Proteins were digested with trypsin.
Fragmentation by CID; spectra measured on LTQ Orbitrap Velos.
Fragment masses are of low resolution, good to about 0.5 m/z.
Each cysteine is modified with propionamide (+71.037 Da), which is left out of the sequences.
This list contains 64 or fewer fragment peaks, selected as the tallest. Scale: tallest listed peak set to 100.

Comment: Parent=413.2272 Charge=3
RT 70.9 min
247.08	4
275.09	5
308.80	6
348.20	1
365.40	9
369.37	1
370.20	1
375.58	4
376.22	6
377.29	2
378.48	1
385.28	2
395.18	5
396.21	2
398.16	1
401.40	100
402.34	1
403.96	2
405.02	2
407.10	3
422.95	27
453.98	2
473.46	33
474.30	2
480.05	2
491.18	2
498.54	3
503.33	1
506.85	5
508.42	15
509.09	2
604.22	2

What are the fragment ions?
m/z 275.09: b2-H2O
m/z 308.80: y5 2+
m/z 365.40: y6 2+
m/z 376.22: b3-H2O
m/z 377.29: b3-H2O iso1
m/z 422.95: y7 2+
m/z 473.46: y8 2+

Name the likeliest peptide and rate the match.
EYTDLLDKLK - 99%

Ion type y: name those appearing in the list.
y5, y6, y7 and y8.